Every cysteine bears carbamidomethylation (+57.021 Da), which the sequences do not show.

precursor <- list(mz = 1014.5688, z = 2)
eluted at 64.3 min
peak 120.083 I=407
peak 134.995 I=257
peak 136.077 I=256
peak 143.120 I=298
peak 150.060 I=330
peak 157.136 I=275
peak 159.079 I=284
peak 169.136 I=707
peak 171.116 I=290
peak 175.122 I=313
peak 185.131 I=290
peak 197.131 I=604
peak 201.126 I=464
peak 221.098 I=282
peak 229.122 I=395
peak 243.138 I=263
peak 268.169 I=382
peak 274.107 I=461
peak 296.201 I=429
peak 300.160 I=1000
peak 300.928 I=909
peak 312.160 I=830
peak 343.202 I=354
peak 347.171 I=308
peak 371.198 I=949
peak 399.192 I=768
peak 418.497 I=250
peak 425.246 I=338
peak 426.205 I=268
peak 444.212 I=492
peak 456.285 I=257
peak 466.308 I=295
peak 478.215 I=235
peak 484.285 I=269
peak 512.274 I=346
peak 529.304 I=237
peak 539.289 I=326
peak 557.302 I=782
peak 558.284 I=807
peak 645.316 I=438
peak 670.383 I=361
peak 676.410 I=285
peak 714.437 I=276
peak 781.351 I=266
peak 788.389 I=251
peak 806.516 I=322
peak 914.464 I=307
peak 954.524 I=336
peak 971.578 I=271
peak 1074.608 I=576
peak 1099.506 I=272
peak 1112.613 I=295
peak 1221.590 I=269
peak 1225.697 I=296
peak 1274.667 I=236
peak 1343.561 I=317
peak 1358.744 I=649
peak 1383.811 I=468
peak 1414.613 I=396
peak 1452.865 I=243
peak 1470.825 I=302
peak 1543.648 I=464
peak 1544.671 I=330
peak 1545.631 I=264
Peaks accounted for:
229.122	y2-H2O+
268.169	int. LPG
274.107	b3+
300.160	int. GEL
312.160	int. PVD
399.192	int. SPVD
425.246	int. PVDI
426.205	b5-H2O+
444.212	b5+
529.304	a6+
539.289	b6-H2O+
557.302	b6+
558.284	y5+
645.316	y6+
670.383	b7+
954.524	y9+
1074.608	b11+
1358.744	y13+
1383.811	b14+
1470.825	b15+
Proposed peptides:
  SGELGILPGHIPLVSPVDID (confidence 90%)
PTMs: none
Chemical formula: C92H150N22O29
Mass error: +14.4 ppm
Share of listed intensity explained: 40%
Bonds covered: 7 of 19
Source protein: ATP synthase epsilon chain (atpC, A0A1D2LG01)
Cleavage: one end was not made by the enzyme
Residues whose order the peaks leave open: S1-E3, L4-G5, P8-I11, P12-V14, P16-D20

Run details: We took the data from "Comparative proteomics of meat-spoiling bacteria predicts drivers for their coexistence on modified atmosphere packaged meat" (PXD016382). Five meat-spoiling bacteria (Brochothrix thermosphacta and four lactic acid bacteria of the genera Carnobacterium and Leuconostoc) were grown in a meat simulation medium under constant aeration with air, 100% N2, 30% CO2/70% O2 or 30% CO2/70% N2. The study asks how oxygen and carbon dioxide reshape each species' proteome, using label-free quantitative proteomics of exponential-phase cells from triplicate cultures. The digest was prepared with trypsin. How were the spectra acquired? On Q Exactive HF-X, using HCD.